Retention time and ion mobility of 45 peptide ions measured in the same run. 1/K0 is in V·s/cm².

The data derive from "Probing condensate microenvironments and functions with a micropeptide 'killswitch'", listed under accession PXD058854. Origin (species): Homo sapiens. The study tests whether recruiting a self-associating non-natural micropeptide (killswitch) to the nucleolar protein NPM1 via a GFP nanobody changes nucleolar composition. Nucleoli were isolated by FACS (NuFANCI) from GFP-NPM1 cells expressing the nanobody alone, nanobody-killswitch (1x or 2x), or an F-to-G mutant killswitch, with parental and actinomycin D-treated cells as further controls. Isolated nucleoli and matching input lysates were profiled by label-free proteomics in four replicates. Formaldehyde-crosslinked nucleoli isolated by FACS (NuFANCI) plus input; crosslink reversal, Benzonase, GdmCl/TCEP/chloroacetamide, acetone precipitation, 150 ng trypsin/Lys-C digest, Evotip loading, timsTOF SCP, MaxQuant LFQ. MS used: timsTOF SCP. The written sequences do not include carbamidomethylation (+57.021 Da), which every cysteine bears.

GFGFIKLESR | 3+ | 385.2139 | 37.3 min | 0.706
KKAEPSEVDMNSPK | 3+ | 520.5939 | 12.8 min | 0.808
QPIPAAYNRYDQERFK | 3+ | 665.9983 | 25.0 min | 0.882
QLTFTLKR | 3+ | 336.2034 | 28.0 min | 0.696
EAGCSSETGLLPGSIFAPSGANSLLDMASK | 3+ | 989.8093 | 59.6 min | 1.058
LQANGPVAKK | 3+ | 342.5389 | 11.4 min | 0.657
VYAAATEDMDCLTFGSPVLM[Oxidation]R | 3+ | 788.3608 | 47.1 min | 0.999
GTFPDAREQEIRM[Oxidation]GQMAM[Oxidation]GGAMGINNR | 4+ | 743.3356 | 40.4 min | 0.959
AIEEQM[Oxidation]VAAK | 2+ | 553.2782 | 20.4 min | 0.851
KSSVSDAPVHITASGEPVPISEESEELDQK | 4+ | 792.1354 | 35.1 min | 1.041
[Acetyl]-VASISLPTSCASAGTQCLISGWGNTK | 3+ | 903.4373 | 56.0 min | 1.144
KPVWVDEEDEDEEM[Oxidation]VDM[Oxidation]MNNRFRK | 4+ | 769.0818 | 41.4 min | 0.933
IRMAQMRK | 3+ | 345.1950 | 12.1 min | 0.654
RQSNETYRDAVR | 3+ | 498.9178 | 11.4 min | 0.782
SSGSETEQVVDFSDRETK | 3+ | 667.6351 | 25.2 min | 0.896
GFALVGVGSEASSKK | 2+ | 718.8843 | 30.0 min | 1.069
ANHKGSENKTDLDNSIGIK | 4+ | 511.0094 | 17.5 min | 0.813
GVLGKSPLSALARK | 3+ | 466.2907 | 30.6 min | 0.793
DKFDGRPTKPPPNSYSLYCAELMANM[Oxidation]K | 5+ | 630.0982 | 39.8 min | 0.928
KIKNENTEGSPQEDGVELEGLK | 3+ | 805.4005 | 25.6 min | 0.937
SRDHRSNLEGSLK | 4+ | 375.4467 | 11.6 min | 0.706
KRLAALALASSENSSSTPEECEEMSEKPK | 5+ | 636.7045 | 26.5 min | 0.899
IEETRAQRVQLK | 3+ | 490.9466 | 14.1 min | 0.768
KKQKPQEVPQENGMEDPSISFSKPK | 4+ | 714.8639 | 23.9 min | 0.937
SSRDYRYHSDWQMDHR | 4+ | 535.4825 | 16.3 min | 0.787
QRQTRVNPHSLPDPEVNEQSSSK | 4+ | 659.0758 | 18.2 min | 0.849
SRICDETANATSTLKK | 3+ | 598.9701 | 18.1 min | 0.866
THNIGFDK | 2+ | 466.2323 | 14.4 min | 0.784
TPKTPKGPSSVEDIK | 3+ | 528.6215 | 17.0 min | 0.837
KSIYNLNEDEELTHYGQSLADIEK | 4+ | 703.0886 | 41.0 min | 0.912
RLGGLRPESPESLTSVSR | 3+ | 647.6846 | 27.7 min | 0.879
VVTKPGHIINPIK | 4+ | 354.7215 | 22.2 min | 0.722
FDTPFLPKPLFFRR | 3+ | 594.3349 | 48.4 min | 0.807
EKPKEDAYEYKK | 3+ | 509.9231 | 11.1 min | 0.770
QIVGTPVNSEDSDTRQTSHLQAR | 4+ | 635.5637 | 20.2 min | 0.908
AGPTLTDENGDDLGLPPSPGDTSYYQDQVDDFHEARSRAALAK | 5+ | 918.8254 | 40.3 min | 1.088
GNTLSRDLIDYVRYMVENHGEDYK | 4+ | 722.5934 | 54.9 min | 0.889
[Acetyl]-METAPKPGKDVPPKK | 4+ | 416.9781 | 15.8 min | 0.758
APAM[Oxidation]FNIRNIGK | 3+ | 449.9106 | 34.9 min | 0.715
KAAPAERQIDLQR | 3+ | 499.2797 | 15.2 min | 0.793
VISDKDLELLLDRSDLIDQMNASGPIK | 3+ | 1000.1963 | 54.5 min | 1.068
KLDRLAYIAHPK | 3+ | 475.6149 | 20.2 min | 0.762
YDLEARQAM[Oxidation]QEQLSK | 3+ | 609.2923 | 28.1 min | 0.811
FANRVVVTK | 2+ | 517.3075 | 16.3 min | 0.852
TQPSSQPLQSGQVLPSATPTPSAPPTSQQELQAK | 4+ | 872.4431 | 36.4 min | 1.013